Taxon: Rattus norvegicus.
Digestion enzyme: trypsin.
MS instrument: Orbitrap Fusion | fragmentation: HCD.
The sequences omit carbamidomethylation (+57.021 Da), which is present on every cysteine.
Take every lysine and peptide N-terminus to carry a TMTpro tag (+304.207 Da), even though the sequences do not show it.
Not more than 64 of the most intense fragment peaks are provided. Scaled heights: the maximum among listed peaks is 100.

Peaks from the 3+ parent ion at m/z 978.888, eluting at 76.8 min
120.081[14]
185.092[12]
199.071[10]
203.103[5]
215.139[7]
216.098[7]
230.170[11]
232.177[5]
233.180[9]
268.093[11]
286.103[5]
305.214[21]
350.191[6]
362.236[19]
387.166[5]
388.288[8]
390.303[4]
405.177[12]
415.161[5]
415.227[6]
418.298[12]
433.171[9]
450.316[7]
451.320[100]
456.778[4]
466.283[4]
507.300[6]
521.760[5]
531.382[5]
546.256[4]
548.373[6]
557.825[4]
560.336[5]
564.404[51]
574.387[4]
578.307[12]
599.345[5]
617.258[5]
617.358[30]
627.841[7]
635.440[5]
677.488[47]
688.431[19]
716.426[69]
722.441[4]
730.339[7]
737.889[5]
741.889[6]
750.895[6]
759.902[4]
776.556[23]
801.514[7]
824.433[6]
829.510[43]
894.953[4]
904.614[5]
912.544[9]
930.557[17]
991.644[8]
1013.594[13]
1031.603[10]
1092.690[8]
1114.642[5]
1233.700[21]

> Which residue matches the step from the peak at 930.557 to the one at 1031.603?
The gap is 101.046, which matches threonine (T), residue mass 101.048.

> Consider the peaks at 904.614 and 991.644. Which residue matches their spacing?
A residue mass of 87.032, that of serine (S), matches the observed gap of 87.030.

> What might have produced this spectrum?
GPTGVITTTM(+15.99)TDSFLTSQVLLK (90%)

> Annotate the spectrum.
120.081 (immonium F) | 185.092 (internal TT-H2O) | 203.103 (internal TT) | 215.139 (internal IT) | 216.098 (internal SQ) | 305.214 (intact tag) | 362.236 (b1) | 451.320 (y1) | 560.336 (b3) | 564.404 (y2) | 599.345 (b4-H2O) | 617.358 (b4) | 677.488 (y3) | 688.431 (a5) | 716.426 (b5) | 776.556 (y4) | 801.514 (a6) | 829.510 (b6) | 904.614 (y5) | 912.544 (b7-H2O) | 930.557 (b7) | 991.644 (y6) | 1013.594 (b8-H2O) | 1031.603 (b8) | 1092.690 (y7) | 1114.642 (b9-H2O)

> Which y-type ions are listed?
y1, y2, y3, y4, y5, y6 and y7.

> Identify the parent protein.
NADPH:adrenodoxin oxidoreductase, mitochondrial (Fdxr, P56522), residues 405 to 426.

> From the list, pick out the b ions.
b1, b3, b4, b5, b6, b7 and b8.